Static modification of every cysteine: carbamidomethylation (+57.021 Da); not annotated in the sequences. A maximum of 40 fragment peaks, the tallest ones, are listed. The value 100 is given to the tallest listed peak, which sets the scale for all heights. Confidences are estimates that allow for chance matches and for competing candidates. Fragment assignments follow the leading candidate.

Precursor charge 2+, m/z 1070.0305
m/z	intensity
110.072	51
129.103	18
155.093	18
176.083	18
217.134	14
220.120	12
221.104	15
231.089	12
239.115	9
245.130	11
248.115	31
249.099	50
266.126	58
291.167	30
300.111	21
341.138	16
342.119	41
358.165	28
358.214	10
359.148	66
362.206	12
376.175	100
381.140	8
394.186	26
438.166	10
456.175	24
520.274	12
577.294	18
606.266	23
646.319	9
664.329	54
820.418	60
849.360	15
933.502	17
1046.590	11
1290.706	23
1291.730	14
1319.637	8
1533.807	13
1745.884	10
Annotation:
- y3, 291.167
- y4, 362.206
- y6, 520.274
- y7, 577.294
- y8, 664.329
- y10, 820.418
- y11, 933.502
- y12, 1046.590
- y14, 1290.706
- y17, 1533.807
- y19, 1745.884
- b2, 266.126
- b3, 394.186
- b5, 606.266
- b8, 849.360
- b12, 1319.637
- y1-H2O, 129.103
- y8-H2O, 646.319
- b2-H2O, 248.115
- b2-NH3, 249.099
- b3-H2O, 376.175
- int. PF-CO, 217.134
- int. PF, 245.130
- int. PFL, 358.214
- int. PN[Deamidated]GGE, 456.175
- H immonium, 110.072
Likeliest peptide: HQQPN[Deamidated]GGEPFLIGVSGGTASGK
ID confidence: 99%
Modified residues: deamidation on N5 | Theoretical neutral mass: 2138.0392 Da | Mass error: +3.4 ppm | Share of listed intensity explained: 71% | Backbone bonds with an ion: 12 of 21 | Source protein: Uridine-cytidine kinase 2 (UCK2, Q9BZX2) | Taxon: Homo sapiens | Neutral mass: 2138.046 Da

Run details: The sample comes from Homo sapiens. Which fragmentation method? HCD.